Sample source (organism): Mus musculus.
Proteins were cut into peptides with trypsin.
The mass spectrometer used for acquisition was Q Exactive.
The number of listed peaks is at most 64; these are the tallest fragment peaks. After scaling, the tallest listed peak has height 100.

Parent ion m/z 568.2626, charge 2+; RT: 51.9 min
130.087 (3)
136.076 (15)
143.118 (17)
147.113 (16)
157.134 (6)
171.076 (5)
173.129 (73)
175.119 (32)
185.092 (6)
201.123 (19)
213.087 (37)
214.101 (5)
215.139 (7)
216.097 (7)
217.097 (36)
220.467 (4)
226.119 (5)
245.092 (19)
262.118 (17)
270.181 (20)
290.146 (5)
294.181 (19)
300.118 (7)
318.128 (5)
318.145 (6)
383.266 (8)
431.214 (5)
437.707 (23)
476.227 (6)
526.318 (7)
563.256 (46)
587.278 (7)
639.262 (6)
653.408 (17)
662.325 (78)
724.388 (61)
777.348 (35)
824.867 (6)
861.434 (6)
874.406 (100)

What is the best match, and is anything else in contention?
- FNPDVSWDR (confident, 99%)

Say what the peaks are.
y1 at 175.119, y2 at 290.146, y3 at 476.227, y4 at 563.256, y5 at 662.325, y6 at 777.348, y7 at 874.406, y7^2+ at 437.707, b2 at 262.118, b2-NH3 at 245.092, internal PD-CO at 185.092, internal PD at 213.087